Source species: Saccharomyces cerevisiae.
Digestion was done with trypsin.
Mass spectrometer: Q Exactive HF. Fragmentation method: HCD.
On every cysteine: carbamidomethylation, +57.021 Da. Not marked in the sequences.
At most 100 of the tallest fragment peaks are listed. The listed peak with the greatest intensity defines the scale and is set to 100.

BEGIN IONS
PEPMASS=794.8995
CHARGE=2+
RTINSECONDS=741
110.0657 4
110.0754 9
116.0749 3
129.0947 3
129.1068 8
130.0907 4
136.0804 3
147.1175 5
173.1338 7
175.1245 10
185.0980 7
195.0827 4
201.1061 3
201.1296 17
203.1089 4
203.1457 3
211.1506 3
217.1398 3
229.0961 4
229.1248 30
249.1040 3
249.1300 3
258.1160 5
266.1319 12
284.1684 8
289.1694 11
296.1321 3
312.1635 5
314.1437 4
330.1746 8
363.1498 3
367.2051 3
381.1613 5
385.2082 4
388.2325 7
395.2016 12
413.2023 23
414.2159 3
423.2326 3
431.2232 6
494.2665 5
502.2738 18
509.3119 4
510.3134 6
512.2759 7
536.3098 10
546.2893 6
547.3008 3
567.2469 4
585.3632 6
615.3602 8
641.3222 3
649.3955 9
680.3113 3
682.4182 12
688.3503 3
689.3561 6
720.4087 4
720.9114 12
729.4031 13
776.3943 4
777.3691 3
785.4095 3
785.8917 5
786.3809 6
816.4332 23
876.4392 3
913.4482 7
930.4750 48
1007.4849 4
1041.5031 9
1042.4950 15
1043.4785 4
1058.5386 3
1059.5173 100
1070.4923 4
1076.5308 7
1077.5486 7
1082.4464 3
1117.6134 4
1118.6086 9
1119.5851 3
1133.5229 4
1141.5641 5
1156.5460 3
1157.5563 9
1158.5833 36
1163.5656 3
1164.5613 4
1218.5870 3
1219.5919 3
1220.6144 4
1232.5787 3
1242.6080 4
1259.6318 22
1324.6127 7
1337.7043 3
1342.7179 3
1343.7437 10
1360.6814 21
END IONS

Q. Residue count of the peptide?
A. Length: 14 residues.

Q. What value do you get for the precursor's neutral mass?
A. Using (m/z − 1.00728) × 2, the mass is 1587.784 Da.

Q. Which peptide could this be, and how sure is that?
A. VETTVENSNLNVNR, firm

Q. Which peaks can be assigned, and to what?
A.
y3	388.2325
b4-H2O	413.2023
y4	502.2738
b5-H2O	512.2759
y5	615.3602
y6	729.4031
parent-H2O^2	785.8917
parent-NH3^2	786.3809
y7	816.4332
y8-NH3	913.4482
y8	930.4750
y9-H2O	1041.5031
y9-NH3	1042.4950
y9	1059.5173
b10-NH3	1070.4923
y10-NH3	1141.5641
y10	1158.5833
y11-NH3	1242.6080
y11	1259.6318
y12	1360.6814